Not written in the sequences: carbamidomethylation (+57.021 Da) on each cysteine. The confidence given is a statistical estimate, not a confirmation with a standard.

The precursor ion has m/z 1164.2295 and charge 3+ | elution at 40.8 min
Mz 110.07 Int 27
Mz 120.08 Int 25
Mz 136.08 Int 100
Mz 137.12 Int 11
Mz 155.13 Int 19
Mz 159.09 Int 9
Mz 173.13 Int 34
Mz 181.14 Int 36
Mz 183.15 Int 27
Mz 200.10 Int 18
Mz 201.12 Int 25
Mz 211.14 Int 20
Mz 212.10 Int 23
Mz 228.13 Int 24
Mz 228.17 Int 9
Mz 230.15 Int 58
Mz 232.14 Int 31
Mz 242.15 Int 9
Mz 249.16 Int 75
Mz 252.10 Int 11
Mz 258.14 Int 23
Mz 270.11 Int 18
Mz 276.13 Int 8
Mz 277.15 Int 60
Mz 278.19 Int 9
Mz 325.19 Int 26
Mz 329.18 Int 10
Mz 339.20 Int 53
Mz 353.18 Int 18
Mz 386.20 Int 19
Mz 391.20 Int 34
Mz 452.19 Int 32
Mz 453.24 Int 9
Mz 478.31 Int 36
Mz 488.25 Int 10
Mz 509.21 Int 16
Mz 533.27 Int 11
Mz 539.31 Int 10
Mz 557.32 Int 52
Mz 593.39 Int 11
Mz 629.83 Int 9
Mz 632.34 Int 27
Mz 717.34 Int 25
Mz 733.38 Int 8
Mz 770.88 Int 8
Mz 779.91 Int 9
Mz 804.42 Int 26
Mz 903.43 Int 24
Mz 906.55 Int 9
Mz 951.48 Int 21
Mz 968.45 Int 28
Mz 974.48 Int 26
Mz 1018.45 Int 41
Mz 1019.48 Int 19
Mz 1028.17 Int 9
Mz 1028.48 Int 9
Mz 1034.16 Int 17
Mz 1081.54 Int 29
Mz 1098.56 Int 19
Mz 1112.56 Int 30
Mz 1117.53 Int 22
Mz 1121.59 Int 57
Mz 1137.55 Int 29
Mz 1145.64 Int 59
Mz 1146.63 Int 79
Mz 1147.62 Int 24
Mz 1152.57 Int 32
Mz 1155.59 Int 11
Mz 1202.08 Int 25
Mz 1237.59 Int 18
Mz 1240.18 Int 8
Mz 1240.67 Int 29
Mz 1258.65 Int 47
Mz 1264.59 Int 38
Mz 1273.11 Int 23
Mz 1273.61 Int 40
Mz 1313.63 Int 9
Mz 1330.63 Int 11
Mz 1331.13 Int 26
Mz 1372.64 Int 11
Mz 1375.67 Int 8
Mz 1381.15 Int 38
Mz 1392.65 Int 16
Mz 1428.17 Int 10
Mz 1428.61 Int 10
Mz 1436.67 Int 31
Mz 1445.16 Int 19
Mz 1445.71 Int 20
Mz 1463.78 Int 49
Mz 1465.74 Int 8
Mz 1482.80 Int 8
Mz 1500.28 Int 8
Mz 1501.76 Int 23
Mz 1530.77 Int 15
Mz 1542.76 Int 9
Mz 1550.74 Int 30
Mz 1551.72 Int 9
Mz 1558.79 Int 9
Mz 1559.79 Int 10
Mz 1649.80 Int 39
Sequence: YLNPLQTDAAENNVCDINSVHGLFATGTIEGR selected as M+1
Conf.: 85%
Mods: only the fixed ones; Elemental formula: C149H233N43O52S; Calculated mass: 3488.6630 Da; Share of listed intensity explained: 40%; Protein: Nucleolar protein 10 (NOL10, Q9BSC4); Location: 168-199; Protein's organism: Homo sapiens; Order not shown by the fragments: Y1-L2, T7-D8, N13-I17, N18-V20, G22-L23, G27-E30, G31-R32
Fragment ions:
ion	m/z
H immonium	110.07
F immonium	120.08
Y immonium	136.08
y(2)	232.14
a(2)	249.16
b(2)	277.15
LNP internal	325.19
PLQ internal	339.20
b(3)	391.20
NPLQ internal	453.24
b(4)	488.25
y(12)^2	629.83
y(6)	632.34
y(7)	733.38
y(15)^2	779.91
y(8)	804.42
y(9)	951.48
y(11)	1121.59
y(21)^2	1137.55
y(22)^2	1202.08
y(23)^2	1237.59
y(12)	1258.65
y(24)-NH3^2	1264.59
y(24)^2	1273.11
y(24)^2 iso1	1273.61
b(12)	1330.63
y(26)-NH3^2	1372.64
y(26)^2	1381.15
y(27)-NH3^2	1436.67
y(27)^2	1445.16
y(15)	1558.79
y(15) iso1	1559.79

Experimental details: The sample was taken from Homo sapiens. Recorded for this sample: material: primary proximal tubular epithelial cells; method: SILAC spike-in (heavy reference), Q Exactive. Fragmentation = HCD.